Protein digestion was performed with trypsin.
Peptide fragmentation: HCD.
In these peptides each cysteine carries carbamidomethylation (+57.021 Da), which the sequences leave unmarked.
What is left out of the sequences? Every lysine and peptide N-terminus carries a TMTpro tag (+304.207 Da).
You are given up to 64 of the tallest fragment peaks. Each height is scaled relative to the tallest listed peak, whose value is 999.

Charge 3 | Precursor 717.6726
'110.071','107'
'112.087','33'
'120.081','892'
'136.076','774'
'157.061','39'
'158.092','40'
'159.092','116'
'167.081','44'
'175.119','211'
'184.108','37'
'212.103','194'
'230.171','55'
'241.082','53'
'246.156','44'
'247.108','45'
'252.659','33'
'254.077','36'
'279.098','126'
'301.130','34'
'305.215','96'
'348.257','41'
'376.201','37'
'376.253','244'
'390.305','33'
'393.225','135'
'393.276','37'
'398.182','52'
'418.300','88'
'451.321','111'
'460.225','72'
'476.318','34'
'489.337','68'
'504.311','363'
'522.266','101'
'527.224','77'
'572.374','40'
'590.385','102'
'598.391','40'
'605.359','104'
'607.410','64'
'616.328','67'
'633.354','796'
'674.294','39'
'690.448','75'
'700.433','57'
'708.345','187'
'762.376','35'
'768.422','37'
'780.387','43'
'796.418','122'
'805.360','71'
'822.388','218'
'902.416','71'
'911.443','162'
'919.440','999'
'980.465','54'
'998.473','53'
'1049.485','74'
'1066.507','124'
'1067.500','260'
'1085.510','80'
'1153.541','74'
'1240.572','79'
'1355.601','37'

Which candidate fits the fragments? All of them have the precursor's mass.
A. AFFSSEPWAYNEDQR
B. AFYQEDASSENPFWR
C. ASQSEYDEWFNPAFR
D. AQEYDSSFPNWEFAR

D, i.e. AQEYDSSFPNWEFAR.

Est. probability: 99%
Assignments: 919.440 (y7), 120.081 (imm. F), 633.354 (b3), 136.076 (imm. Y), 504.311 (b2), 1067.500 (b7-H2O), 376.253 (b1), 822.388 (y6), 175.119 (y1), 212.103 (int. PN), 708.345 (y5), 911.443 (b5), 393.225 (y3), 279.098 (int. YD), 1066.507 (y8), 796.418 (b4), 159.092 (imm. W), 605.359 (a3), 522.266 (y4), 305.215 (tag ion), 1085.510 (b7), 1240.572 (y10), 527.224 (int. PNWE), 1049.485 (y8-NH3), 1153.541 (y9), 460.225 (y7^2+), 902.416 (y7-NH3), 805.360 (y6-NH3), 616.328 (b3-NH3), 980.465 (b6-H2O), 998.473 (b6), 398.182 (int. PNW), 246.156 (y2), 348.257 (a1), 158.092 (y1-NH3), 674.294 (int. PNWEF), 184.108 (int. PN-CO), 376.201 (y3-NH3), 768.422 (a4), 1355.601 (y11), 476.318 (a2), 301.130 (int. NW), 112.087 (imm. R-NH3)